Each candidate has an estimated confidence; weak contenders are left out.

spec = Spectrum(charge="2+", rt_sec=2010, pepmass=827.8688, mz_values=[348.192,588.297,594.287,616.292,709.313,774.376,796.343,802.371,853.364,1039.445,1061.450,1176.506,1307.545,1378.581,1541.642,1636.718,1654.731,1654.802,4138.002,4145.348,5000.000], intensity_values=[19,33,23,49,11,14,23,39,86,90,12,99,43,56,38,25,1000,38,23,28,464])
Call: IYAMHWGSDASSSSR, 99%
Calculated mass: 1653.7206 Da | Precursor mass error: +1.5 ppm | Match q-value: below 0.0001
What each peak is: 348.192 = b3, 588.297 = a5, 594.287 = y6, 616.292 = b5, 709.313 = y7, 774.376 = a6, 796.343 = y8, 802.371 = b6, 853.364 = y9, 1039.445 = y10, 1061.450 = b9, 1176.506 = y11, 1307.545 = y12, 1378.581 = y13, 1541.642 = y14, 1654.731 = parent

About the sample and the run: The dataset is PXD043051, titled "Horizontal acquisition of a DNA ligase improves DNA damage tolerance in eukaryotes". Organism of origin: Adineta vaga. Experimental condition: material: whole animal soluble protein extract. Proteins were digested with trypsin. Acquired on timsTOF Pro.